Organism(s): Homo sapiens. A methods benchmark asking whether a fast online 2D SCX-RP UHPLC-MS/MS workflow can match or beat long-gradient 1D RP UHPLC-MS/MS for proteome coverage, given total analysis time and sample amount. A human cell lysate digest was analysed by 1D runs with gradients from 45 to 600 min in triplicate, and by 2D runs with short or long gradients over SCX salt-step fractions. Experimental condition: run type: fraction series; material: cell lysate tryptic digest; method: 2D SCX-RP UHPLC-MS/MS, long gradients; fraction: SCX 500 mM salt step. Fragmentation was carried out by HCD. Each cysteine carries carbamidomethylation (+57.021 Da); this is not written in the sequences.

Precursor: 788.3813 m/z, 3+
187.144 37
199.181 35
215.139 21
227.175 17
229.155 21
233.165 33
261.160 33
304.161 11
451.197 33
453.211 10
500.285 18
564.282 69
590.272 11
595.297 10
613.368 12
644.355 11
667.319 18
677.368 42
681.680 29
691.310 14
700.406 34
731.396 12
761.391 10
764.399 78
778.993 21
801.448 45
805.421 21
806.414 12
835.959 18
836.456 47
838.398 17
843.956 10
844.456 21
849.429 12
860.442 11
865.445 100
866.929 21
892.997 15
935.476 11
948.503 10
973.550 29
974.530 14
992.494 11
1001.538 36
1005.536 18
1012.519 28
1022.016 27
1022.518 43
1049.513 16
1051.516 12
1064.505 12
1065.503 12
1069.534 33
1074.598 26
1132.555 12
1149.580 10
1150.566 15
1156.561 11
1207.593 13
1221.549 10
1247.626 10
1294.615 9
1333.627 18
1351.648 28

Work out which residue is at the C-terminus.
R, arginine.

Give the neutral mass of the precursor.
2362.122 Da; that is (m/z − 1.00728) times 3.

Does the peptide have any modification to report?
Yes. Modification entry: oxidation on M20.

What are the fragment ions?
y2	304.161
y3	451.197
y4	564.282
y5	677.368
y6	764.399
y7	865.445
y8	1012.519
y9	1069.534
y10	1156.561
b2	261.160
b5	644.355
b6	731.396
b8	935.476
b9	992.494
b10	1049.513
b11	1150.566
b12	1207.593
b13	1294.615
b14	1351.648
y4-CH4SO	500.285
y5-CH4SO	613.368
y7-CH4SO	801.448
y9-CH4SO	1005.536
y9-H2O	1051.516
b7-H2O	860.442
b11-H2O	1132.555
b12-H2O 2+	595.297
b14-H2O	1333.627
b14-H2O 2+	667.319
a2	233.165
int LL-CO	199.181
int LL	227.175

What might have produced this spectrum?
FLVFHSFGGGTGSGFTSLLM[Oxidation]ER [high, 90%]

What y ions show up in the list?
y2, y3, y4, y5, y6, y7, y8, y9 and y10.

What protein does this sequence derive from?
Tubulin alpha-1A chain (TUBA1A, Q71U36), residues 135 to 156 (shared; other genes: 3).

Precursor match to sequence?
Theory gives m/z 788.3878; the error is then -8.3 ppm.